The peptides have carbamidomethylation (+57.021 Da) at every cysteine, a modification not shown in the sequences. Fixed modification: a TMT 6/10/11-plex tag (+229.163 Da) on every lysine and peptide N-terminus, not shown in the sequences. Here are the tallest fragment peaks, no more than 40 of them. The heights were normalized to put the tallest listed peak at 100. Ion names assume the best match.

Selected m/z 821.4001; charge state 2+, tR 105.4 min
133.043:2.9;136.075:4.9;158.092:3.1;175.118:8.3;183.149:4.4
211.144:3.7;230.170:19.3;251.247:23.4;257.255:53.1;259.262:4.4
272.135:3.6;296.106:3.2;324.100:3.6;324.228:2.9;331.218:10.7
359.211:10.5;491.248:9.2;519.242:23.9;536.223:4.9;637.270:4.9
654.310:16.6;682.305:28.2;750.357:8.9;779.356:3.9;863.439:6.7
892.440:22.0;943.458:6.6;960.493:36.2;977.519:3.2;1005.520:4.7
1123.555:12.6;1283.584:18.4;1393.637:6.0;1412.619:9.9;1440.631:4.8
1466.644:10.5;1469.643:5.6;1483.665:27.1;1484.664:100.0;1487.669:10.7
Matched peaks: 175.118 y1 +R; 536.223 y4 +CSN; 637.270 y5 +T; 750.357 y6 +L; 863.439 y7 +L; 960.493 y8 +P; 1123.555 y9 +Y; 1283.584 y10 +C; 359.211 b1 +E; 519.242 b2 +C; 682.305 b3 +Y; 779.356 b4 +P; 892.440 b5 +L; 1005.520 b6 +L; 158.092 y1-NH3; 272.135 y2-NH3; 943.458 y8-NH3; 331.218 a1; 491.248 a2; 654.310 a3; 183.149 internal PL-CO; 211.144 internal PL; 296.106 internal CY-CO; 324.100 internal CY; 324.228 internal PLL; 133.043 Imm-C(cam); 136.075 Imm-Y; 230.170 intact tag
Peptide: ECYPLLTCSNR (confidence 0.99)
Modified residues: only the fixed ones; Elemental formula: C66[13C]4H113N18[15N]O22S2; Mass error: +0.2 ppm; Cleavages seen: 8 of 10; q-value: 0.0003; Order taken from the database: C8-N10

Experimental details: The material is from Mytilus galloprovincialis. Sample details: run type: fraction series; material: gills; mixed conditions: control, solvent control (acetone) and TDCPP 10 µg/L at 7 and 28 days; extract: high pH reversed-phase peptide fraction; fraction: fraction 4. Proteolytic enzyme: trypsin. Instrument used: LTQ Orbitrap Elite.